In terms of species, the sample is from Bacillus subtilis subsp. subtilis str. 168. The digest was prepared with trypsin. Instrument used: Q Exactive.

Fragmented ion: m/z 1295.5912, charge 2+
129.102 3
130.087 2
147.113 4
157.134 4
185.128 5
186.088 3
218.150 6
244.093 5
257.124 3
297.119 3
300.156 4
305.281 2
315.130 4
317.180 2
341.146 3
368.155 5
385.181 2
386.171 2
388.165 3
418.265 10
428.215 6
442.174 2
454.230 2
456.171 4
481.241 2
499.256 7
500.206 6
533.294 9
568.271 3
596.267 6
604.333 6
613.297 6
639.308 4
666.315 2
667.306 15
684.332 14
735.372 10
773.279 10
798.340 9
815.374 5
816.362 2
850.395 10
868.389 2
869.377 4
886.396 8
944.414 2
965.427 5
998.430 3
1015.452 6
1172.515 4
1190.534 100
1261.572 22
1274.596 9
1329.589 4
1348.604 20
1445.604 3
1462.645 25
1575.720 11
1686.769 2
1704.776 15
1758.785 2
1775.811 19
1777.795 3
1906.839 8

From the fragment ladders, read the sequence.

With a charge of 2+, the precursor at m/z 1295.5912 amounts to 2589.168 Da as a neutral molecule.

y ions in order from the C-terminus, measured from water plus a proton (19.018):
y1 147.113: +128.095 = K
y2 218.150: +71.037 = A
y4 418.265: +200.115 = possibly L/I + S, or T + V (order not shown)
y5 533.294: +115.029 = D
y6 604.333: +71.039 = A
y7 735.372: +131.039 = M
y8 850.395: +115.023 = D
y9 965.427: +115.032 = D
y11 1190.534: +225.107 = possibly P + Q (order not shown)
y12 1261.572: +71.038 = A
y13 1348.604: +87.032 = S
y14 1462.645: +114.041 = N
y15 1575.720: +113.075 = L/I
y16 1704.776: +129.056 = E
y17 1775.811: +71.035 = A
y18 1906.839: +131.028 = M
Subtract the last y ion from the whole peptide (MH+): 683.34 = an unread stretch

Take a proton (1.007) as the start and read the b series from the N-terminus:
b2 185.128: +184.121 = possibly A + L/I (order not shown)
b3 300.156: +115.028 = D
b4 428.215: +128.059 = Q
b5 499.256: +71.041 = A
b6 613.297: +114.041 = N
b7 684.332: +71.035 = A
b8 815.374: +131.042 = M
b10 1015.452: +200.078 = possibly A + E, or C + P (order not shown)

What the steps support is [184.121 Da]DQANAMAELNSA[225.107 Da]DDMAD[200.115 Da]AK; they leave the rest open. L is written for L/I.

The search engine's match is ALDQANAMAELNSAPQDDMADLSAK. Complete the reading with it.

AL weighs 184.121, for the gap of 184.121.
PQ weighs 225.111, for the gap of 225.107.
LS weighs 200.116, for the gap of 200.115.
Its calculated mass is 2589.169 Da, and the precursor gives 2589.168.

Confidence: very strong
Marked peaks:
y11: 1190.534
y14: 1462.645
y12: 1261.572
y13: 1348.604
y17: 1775.811
y16: 1704.776
b7-NH3: 667.306
b7: 684.332
y15: 1575.720
y7: 735.372
y8: 850.395
y4: 418.265
y5: 533.294
b8-NH3: 798.340
y18: 1906.839
b5: 499.256
b10: 1015.452
b6: 613.297
b4: 428.215
y6: 604.333
b6-NH3: 596.267
y2: 218.150
b8: 815.374
b2: 185.128
internal DQ: 244.093
y9: 965.427
y11-H2O: 1172.515
y1: 147.113
internal PQDD: 456.171
internal DQA: 315.130
a2: 157.134
b3: 300.156
b9-NH3: 869.377
b10-NH3: 998.430
internal ANAM: 388.165
internal AN: 186.088
internal ANA: 257.124
internal PQD: 341.146
y1-H2O: 129.102
y16-H2O: 1686.769
b5-H2O: 481.241
y1-NH3: 130.087
b7-H2O: 666.315
internal QANA: 385.181
y17-NH3: 1758.785
b9-H2O: 868.389